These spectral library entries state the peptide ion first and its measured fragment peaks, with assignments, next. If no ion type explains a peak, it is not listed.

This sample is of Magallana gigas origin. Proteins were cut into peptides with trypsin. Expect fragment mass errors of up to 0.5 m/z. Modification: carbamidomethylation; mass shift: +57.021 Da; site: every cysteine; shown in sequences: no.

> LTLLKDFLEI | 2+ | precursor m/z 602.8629
* 215.13 -> 1065 <b2>,
* 243.19 -> 1565 <y2-H2O>,
* 261.22 -> 1042 <y2>,
* 310.30 -> 1216 <b3-H2O>,
* 441.46 -> 1305 <b4>,
* 495.94 -> 1175 <y8²⁺>,
* 537.45 -> 10000 <b9²⁺ or y9-H2O²⁺>,
* 593.93 -> 7720 <p-H2O²⁺>,
* 764.47 -> 2510 <y6>,
* 831.51 -> 1305 <b7>,
* 877.55 -> 2294 <y7>,
* 944.60 -> 5708 <b8>,
* 945.57 -> 2952 <b8 iso1>,
* 990.60 -> 3384 <y8>,
* 991.59 -> 1196 <y8 iso1>,
* 1073.63 -> 5615 <b9>
Chance of being right: 98%

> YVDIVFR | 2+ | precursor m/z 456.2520
* 235.15 -> 3984 <a2>,
* 263.18 -> 2439 <b2>,
* 322.24 -> 507 <y2>,
* 378.24 -> 776 <b3>,
* 421.31 -> 1440 <y3>,
* 447.55 -> 2344 <p-H2O²⁺>,
* 590.30 -> 382 <b5>,
* 649.33 -> 10000 <y5>,
* 650.32 -> 1858 <y5 iso1>
Chance of being right: 99%

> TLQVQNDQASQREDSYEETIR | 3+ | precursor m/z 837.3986
* 649.48 -> 1066 <y10²⁺>,
* 713.53 -> 1345 <y11²⁺>,
* 757.07 -> 2678 <y12²⁺>,
* 766.28 -> 6367 <y19³⁺>,
* 792.25 -> 1240 <y13²⁺ or y6-H2O>,
* 856.69 -> 1449 <y14²⁺>,
* 932.81 -> 693 <b16²⁺>,
* 971.18 -> 4846 <y16²⁺>,
* 1012.48 -> 696 <y8>,
* 1035.18 -> 7300 <y17²⁺>,
* 1084.68 -> 10000 <y18²⁺>,
* 1148.72 -> 5498 <y19²⁺>
Chance of being right: 99%